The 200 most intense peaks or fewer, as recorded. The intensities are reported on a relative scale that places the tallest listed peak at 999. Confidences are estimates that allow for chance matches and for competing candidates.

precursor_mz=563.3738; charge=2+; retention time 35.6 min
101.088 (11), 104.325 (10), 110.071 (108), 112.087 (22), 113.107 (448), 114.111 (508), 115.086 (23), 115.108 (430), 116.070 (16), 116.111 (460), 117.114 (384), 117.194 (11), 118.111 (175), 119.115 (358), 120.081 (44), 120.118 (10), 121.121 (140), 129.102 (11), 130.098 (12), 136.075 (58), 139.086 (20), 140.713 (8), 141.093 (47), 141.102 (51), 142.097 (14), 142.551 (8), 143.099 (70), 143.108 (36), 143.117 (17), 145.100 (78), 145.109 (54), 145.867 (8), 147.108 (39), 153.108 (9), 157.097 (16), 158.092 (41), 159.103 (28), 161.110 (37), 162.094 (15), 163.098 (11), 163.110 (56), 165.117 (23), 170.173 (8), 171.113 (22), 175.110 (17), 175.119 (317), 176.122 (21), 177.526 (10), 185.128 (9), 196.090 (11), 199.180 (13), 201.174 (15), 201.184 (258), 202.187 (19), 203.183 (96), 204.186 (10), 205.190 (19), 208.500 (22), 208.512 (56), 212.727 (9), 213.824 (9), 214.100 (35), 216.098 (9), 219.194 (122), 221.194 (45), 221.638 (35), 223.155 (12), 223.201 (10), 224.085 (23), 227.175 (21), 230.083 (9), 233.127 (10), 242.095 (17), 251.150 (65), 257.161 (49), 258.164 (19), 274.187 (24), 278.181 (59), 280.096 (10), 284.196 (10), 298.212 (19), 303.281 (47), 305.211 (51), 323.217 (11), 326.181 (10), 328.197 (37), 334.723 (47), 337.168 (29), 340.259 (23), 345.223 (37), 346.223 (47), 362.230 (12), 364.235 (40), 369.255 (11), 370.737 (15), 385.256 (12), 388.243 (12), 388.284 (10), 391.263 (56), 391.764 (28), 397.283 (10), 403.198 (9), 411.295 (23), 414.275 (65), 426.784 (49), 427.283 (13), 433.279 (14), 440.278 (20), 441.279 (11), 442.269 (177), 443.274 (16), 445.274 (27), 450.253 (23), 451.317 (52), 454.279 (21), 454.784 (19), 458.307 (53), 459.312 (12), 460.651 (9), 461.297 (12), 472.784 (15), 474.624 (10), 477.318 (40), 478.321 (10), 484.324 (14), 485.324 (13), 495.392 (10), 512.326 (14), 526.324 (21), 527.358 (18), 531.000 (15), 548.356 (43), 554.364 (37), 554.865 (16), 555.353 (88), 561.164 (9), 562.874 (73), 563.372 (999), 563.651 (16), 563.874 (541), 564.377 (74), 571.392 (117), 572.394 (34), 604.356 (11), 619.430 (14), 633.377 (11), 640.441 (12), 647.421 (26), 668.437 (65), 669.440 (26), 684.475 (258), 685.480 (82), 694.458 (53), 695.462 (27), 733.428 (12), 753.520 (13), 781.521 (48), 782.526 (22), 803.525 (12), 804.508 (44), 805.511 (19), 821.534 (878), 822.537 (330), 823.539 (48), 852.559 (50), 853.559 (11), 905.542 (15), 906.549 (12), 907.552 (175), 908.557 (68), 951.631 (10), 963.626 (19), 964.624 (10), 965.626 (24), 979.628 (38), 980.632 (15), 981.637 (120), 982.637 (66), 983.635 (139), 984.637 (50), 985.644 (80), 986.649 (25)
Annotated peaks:
y1: 175.119
y2: 274.187
y3: 345.223
y4: 458.307
y5: 571.392
y6: 684.475
b1: 442.269
b2: 555.353
b3: 668.437
b4: 781.521
b4^2: 391.263
b5: 852.559
b5^2: 426.784
b6: 951.631
y1-NH3: 158.092
y2-NH3: 257.161
y3-NH3: 328.197
a1: 414.275
a2: 527.358
a3: 640.441
prec-H2O^2: 554.364
prec^2: 563.372
LAV internal: 284.196
LLA internal: 298.212
LLL internal: 340.259
LLAV internal: 397.283
LLLA internal: 411.295
imm(H): 110.071
imm(R-NH3): 112.087
intact tag: 305.211
tag reporter: 113.107
tag reporter: 114.111
tag reporter: 115.108
tag reporter: 116.111
tag reporter: 117.114
tag reporter: 118.111
tag reporter: 119.115
tag reporter: 120.118
tag reporter: 121.121
y1 iso1: 176.122
y2-NH3 iso1: 258.164
b4^2 iso1: 391.764
b5^2 iso1: 427.283
b1 iso1: 443.274
y4 iso1: 459.312
prec-H2O^2 iso1: 554.865
prec^2 iso1: 563.874
prec^2 iso2: 564.377
y5 iso1: 572.394
b3 iso1: 669.440
y6 iso1: 685.480
b4 iso1: 782.526
b5 iso1: 853.559
Sequences that fit:
1. (+304.21)-HLLLAVR, probability 0.99
Mods: an iTRAQ 8-plex tag on the N-terminus
Chemical formula: C45[13C]7H92N15[15N]O11
Calculated monoisotopic mass: 1124.7337 Da
Matched intensity: 57%

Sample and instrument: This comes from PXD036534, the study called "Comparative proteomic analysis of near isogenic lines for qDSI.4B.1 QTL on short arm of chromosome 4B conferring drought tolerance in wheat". In terms of species, the sample is from Triticum aestivum. Sample details: strain: near-isogenic line pair qDSI.4B.1-8; material: flag leaf; time: 7 days after anthesis; fraction: 8. The digesting enzyme was trypsin. What were the spectra measured on? Q Exactive HF.